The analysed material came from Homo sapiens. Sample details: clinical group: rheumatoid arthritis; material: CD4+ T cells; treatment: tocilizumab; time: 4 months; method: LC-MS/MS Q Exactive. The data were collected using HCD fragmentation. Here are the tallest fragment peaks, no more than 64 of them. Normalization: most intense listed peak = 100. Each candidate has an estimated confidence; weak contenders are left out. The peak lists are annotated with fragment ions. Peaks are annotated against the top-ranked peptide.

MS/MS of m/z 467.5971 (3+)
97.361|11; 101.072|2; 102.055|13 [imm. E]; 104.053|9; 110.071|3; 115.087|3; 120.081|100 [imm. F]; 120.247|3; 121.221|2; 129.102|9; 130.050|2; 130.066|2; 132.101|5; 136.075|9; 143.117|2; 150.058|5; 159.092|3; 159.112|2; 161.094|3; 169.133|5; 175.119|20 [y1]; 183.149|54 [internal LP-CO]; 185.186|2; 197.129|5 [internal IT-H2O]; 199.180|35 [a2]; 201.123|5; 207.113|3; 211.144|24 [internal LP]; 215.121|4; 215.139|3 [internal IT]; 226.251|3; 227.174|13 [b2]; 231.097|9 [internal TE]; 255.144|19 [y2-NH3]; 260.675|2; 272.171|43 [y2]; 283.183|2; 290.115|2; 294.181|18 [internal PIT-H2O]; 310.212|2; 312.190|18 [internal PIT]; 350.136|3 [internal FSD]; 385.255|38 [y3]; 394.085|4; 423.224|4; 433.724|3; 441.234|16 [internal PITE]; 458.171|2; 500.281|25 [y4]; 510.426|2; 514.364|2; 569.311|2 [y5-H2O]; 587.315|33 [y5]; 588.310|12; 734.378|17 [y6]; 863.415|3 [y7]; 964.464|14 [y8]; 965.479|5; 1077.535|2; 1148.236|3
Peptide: ILPITEFSDIPR (prob. 99%)
Modified residues: none
Calculated mass: 1399.7711 Da
Share of listed intensity explained: 78%
From protein: Lamina-associated polypeptide 2, isoforms beta/gamma (TMPO, P42167)
Neutral mass: 1399.769 Da
Order not shown by the fragments: P3-I4